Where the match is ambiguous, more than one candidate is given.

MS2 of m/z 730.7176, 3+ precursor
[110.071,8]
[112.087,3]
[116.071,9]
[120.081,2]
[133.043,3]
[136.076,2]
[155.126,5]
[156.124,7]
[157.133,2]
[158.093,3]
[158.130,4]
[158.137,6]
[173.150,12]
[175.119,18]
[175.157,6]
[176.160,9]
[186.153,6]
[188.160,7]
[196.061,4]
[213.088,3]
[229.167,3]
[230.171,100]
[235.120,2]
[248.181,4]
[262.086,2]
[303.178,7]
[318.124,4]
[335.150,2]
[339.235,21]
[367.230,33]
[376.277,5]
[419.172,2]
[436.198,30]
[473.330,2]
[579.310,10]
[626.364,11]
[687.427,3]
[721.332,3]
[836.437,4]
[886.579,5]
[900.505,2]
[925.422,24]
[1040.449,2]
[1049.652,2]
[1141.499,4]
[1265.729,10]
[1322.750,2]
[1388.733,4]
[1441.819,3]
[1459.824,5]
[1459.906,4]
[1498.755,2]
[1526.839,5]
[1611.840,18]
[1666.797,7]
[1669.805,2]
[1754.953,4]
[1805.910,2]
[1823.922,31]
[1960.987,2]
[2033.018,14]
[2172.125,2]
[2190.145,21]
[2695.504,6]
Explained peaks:
y1 +R 175.119
y2 +C(cam) 335.150
y3 +T 436.198
y6 +GID 721.332
y8 +GF 925.422
y9 +D 1040.449
y10 +T 1141.499
y11 +K(tmt) 1498.755
y12 +L 1611.840
y14 +PD 1823.922
b1 +(tmt)-H 367.230
b3 +PD 579.310
b5 +LK(tmt) 1049.652
b7 +TD 1265.729
b8 +G 1322.750
b10 +FG 1526.839
b12 +ID 1754.953
y1-NH3 158.093
y2-NH3 318.124
y3-NH3 419.172
y14-H2O 1805.910
a1 339.235
precursor 2190.145
int(PD) 213.088
int(TC(cam)) 262.086
int(DLK(tmt)T) 687.427
imm. H 110.071
imm. R-NH3 112.087
imm. F 120.081
imm. C(cam) 133.043
intact tag 230.171
Putative IDs:
1. (tmt)-HPDLK(tmt)TDGFGIDTC(cam)R (very strong, 99%)
Mods: a TMT 6/10/11-plex tag on the N-terminus, a TMT 6/10/11-plex tag on K5 and carbamidomethylation on C14 | Chemical formula: C89[13C]8H154N24[15N]2O29S | Calculated monoisotopic mass: 2189.1305 Da | Intensity explained: 69% | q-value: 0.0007 | Species: Homo sapiens | Measured neutral mass: 2189.131 Da | Order not fixed by the main ion series: P2-D3, I11-D12

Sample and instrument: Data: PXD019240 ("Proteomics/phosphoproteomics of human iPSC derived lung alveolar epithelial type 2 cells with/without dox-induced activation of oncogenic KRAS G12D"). Species of origin: Homo sapiens. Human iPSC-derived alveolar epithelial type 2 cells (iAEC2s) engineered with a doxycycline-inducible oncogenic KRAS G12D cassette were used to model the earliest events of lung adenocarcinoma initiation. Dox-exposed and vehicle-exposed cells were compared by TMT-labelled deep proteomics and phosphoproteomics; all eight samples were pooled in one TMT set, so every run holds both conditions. Sample details: strain: iPSC line with NKX2-1 GFP and SFTPC tdTomato reporters; material: iPSC-derived alveolar epithelial type 2 cells; genotype: doxycycline-inducible KRAS G12D in AAVS1; extract: whole proteome; tmt mix: doxycycline vs vehicle. Cleaved with trypsin. Note that the instrument was Q Exactive HF-X. Charge deconvolution was applied to those fragments whose charge was readable.